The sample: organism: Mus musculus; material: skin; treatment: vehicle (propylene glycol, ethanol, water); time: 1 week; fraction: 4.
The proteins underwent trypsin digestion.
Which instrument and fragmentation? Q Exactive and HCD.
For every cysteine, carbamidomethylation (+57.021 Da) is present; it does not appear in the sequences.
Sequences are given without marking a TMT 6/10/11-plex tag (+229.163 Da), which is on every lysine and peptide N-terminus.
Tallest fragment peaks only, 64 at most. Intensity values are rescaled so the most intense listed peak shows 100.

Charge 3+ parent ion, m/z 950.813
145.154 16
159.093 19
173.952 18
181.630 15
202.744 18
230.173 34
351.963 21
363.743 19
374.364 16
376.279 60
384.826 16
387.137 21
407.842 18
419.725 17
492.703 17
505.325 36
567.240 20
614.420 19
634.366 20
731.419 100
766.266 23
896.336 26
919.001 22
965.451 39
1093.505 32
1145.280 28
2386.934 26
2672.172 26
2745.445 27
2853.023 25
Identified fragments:
376.279 y1
505.325 y2
634.366 y3
731.419 y4
965.451 b6
1093.505 b7
387.137 int(PEC)
159.093 immonium W
230.173 cleaved tag
Likeliest peptide: VYENDDQLLWDPECLPEEK, probability 0.90
Theoretical neutral mass: 2849.3835 Da
Cleavages seen: 6 of 18
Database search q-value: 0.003
Protein: Mesoderm induction early response protein 1 (Mier1, Q5UAK0)
Location: 204-222
Measured neutral mass: 2849.417 Da